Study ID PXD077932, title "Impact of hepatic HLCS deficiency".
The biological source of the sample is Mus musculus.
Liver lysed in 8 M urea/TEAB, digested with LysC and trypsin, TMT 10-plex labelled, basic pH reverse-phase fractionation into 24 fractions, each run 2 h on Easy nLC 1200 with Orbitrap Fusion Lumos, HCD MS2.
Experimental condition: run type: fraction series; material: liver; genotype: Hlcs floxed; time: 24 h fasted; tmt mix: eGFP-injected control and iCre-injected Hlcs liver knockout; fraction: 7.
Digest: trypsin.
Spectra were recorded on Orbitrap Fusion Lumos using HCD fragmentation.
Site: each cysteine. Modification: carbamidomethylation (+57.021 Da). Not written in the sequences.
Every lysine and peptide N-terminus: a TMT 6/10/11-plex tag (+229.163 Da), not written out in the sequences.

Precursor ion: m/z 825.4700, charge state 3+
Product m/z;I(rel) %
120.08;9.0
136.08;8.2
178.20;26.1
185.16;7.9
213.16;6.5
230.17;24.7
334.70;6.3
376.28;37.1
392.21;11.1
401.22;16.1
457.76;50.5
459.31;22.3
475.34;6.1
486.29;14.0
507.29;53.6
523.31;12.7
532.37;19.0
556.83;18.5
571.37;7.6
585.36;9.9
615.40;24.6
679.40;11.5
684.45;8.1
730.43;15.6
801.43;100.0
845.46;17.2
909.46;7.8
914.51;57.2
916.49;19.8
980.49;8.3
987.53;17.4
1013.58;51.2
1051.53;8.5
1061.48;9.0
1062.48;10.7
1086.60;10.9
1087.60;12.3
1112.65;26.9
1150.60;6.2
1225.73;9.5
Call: GAQVTDIVVLVVAADDGVM(ox)K
Reliability: 0.99
Modifications: oxidation on M19
Share of listed intensity explained: 67%
Bond coverage: 14 of 19
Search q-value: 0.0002
From protein: Translation initiation factor IF-2, mitochondrial (Mtif2, Q91YJ5)
Order not fixed by the main ion series: G1-Q3, T5-D6, G17-V18
Ion assignments: {"376.28": "y1 +K", "523.31": "y2 +M(ox)", "679.40": "y4 +GV", "909.46": "y6 +DD", "980.49": "y7 +A", "1051.53": "y8 +A", "1150.60": "y9 +V", "486.29": "b3 +GAQ", "585.36": "b4 +V", "801.43": "b6 +TD", "914.51": "b7 +I", "1013.58": "b8 +V", "1112.65": "b9 +V", "1225.73": "b10 +L", "459.31": "y2-CH4SO", "615.40": "y4-CH4SO", "730.43": "y5-CH4SO", "845.46": "y6-CH4SO", "916.49": "y7-CH4SO", "987.53": "y8-CH4SO", "1086.60": "y9-CH4SO", "185.16": "internal IV-CO", "213.16": "internal IV", "230.17": "whole tag", "1087.60": "y9-CH4SO iso1"}